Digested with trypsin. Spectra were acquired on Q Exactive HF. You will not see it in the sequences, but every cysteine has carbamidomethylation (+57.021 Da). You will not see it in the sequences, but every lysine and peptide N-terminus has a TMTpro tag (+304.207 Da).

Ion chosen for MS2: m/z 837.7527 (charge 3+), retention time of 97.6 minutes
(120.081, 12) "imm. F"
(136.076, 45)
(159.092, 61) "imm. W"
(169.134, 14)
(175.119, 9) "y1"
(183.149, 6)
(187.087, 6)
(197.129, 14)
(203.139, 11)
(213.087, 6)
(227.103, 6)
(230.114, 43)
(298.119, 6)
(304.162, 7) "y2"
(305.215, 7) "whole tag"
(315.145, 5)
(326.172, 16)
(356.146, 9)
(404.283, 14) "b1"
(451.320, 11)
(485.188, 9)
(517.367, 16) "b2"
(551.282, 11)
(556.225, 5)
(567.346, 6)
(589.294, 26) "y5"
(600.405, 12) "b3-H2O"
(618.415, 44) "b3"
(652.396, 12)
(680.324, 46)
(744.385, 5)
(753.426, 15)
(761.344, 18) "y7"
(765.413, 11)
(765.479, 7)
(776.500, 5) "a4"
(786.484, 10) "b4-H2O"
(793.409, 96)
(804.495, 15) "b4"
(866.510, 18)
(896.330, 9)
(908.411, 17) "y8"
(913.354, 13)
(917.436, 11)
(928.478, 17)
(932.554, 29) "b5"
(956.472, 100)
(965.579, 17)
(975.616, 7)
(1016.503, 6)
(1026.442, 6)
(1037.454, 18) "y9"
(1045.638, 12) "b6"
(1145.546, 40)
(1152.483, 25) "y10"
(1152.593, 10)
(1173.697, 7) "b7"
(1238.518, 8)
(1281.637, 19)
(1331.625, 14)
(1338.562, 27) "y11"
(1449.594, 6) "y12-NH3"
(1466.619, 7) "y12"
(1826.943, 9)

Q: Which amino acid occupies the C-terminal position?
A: That is arginine (R).

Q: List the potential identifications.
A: VLTWQLQWDEFGDGVEER, probability 0.99

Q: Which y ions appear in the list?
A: y1, y2, y5, y7, y8, y9, y10, y11 and y12.

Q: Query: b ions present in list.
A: b1, b2, b3, b4, b5, b6 and b7.

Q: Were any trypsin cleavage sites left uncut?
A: It has none.